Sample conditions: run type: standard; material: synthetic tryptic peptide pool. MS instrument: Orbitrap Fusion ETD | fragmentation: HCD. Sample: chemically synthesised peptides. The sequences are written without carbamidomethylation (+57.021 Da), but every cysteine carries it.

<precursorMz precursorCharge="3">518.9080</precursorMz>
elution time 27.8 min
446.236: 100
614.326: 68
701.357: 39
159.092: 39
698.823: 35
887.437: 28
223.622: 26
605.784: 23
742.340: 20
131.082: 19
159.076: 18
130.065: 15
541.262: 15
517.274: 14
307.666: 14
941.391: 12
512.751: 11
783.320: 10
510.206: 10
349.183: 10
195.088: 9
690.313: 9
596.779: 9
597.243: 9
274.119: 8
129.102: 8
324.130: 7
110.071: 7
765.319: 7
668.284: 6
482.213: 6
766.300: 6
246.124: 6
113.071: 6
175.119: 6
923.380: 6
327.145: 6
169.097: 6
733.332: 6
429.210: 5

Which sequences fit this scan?
  ASWEGHWSPAPSSR [0.99]

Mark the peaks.
imm. H (110.071); a2 (131.082); b2 (159.076); imm. W (159.092); int PA (169.097); y1 (175.119); int GH (195.088); y4(2+) (223.622); int SW-CO (246.124); int SW (274.119); y6(2+) (307.666); int EGH (324.130); b3-H2O (327.145); y3 (349.183); y4-NH3 (429.210); y4 (446.236); int WEGH (510.206); y9(2+) (512.751); y5 (517.274); y10(2+) (541.262); y11-H2O(2+) (596.779); y11(2+) (605.784); y6 (614.326); b6 (668.284); y12-NH3(2+) (690.313); y12(2+) (698.823); y7 (701.357); y13-H2O(2+) (733.332); y13(2+) (742.340); y8 (887.437); b8-H2O (923.380); b8 (941.391)

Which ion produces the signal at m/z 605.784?
The ion observed at m/z 605.784 is y11(2+). It represents the last 11 residues (EGHWSPAPSSR), charge 2+.

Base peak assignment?
m/z 446.236 is due to y4, that is, the last 4 residues (PSSR), charge 1+.

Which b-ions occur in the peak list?
b2, b6 and b8.

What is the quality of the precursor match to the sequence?
Calculated m/z: 518.9077; error: +0.7 ppm.